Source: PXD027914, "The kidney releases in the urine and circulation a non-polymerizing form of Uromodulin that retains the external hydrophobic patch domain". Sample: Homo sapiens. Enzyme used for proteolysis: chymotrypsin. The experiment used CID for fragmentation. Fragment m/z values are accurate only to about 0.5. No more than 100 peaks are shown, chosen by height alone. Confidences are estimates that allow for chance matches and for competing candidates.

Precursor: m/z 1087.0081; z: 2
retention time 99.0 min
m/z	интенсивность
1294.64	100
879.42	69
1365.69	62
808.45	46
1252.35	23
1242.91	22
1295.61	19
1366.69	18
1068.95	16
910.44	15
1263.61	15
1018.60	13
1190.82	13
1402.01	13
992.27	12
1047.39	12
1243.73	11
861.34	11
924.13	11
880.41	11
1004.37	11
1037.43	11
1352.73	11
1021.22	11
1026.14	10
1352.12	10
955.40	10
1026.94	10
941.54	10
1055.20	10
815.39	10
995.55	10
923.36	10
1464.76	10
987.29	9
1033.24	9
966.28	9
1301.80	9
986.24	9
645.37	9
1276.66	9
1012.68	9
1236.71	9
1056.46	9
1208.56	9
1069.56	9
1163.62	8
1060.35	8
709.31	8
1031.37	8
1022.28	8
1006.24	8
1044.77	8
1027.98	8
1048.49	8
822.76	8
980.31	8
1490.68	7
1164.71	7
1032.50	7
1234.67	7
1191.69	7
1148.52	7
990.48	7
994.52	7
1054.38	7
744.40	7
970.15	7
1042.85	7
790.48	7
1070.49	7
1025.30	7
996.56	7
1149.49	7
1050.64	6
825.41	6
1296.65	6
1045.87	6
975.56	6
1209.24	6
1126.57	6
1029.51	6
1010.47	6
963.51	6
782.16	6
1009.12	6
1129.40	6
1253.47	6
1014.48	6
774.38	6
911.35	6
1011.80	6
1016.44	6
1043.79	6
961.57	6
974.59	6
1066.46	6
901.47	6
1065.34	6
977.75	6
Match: SM[Oxidation]C[Carbamidomethyl]KSVVAPATDGGLN[Deamidated]LTSTF, 0.95
Molecular formula: C91H149N23O34S2
Calculated monoisotopic mass: 2172.0079 Da
Explained intensity: 40%
Backbone bonds with an ion: 7 of 20
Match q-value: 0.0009
Measured neutral mass: 2172.002 Da
Residues whose order the peaks leave open: S1-V6, P9-A10, G13-L15, N16-F21
Ions assigned: y9 at 910.44, y11 +TD at 1126.57, y13 +PA at 1294.64, y14 +A at 1365.69, y15 +V at 1464.76, b6 at 709.31, b7 +V at 808.45, b8 +A at 879.42, b10 +PA at 1047.39, b11 +T at 1148.52, b12 +D at 1263.61, b15 +GGL at 1490.68, y13-H2O at 1276.66, b8-H2O at 861.34, b10-H2O at 1029.51, b8 M+1 at 880.41, y9 M+1 at 911.35, b10 M+1 at 1048.49, y13 M+1 at 1295.61, y14 M+1 at 1366.69